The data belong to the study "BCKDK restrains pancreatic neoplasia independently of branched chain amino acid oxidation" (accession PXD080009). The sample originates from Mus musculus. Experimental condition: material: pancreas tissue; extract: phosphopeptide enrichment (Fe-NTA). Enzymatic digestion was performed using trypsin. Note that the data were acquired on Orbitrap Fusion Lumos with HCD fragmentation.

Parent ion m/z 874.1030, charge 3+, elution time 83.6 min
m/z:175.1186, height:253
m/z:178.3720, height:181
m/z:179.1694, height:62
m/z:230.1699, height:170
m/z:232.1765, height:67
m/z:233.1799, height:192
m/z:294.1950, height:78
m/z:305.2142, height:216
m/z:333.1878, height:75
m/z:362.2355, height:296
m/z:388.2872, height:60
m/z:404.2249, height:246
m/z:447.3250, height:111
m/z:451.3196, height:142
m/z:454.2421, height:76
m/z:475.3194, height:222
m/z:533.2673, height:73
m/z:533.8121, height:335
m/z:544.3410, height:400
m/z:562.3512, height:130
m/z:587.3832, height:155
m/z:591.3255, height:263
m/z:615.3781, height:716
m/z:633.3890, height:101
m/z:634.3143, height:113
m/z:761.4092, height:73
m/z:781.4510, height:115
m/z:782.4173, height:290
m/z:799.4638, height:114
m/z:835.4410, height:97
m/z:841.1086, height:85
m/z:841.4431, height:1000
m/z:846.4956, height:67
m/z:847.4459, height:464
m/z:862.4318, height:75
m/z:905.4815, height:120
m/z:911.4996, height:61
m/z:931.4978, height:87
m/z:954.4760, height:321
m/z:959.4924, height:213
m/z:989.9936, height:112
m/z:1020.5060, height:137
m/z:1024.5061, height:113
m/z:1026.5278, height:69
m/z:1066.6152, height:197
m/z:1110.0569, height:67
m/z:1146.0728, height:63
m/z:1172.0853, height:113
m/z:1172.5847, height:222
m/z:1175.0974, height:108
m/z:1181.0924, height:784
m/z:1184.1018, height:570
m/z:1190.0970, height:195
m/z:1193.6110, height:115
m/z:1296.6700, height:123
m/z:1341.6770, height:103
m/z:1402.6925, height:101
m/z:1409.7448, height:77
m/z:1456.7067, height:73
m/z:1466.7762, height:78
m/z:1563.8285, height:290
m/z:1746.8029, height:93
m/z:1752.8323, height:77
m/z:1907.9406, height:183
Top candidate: [TMTpro]-GLS[Phospho]APSC[Carbamidomethyl]PGLDDK[TMTpro]TEASAR (confidence 55%); alternatively [TMTpro]-GLSAPS[Phospho]C[Carbamidomethyl]PGLDDK[TMTpro]TEASAR (confidence 40%)
Protein: Perilipin-1 (Plin1, Q8CGN5); Organism: Mus musculus
Fragment annotation (first sequence): 841.4431 parent-H3PO4 3+, 615.3781 b4-H3PO4, 544.3410 b3-H3PO4, 533.8121 y7 2+, 954.4760 y15 2+, 362.2355 b1, 1563.8285 y12, 782.4173 y12 2+, 591.3255 y8 2+, 175.1186 y1, 404.2249 y4, 475.3194 b2, 305.2142 cleaved tag, 959.4924 b7-H3PO4, 1066.6152 y7, 1907.9406 y15, 1296.6700 y9, 799.4638 b6-H3PO4, 634.3143 y6, 1024.5061 y17-H3PO4 2+, 989.9936 y16 2+, 447.3250 a2, 1341.6770 b11-H3PO4, 1466.7762 y11, 1409.7448 y10, 333.1878 y3, 862.4318 y13 2+, 533.2673 y5, 1456.7067 b12-H3PO4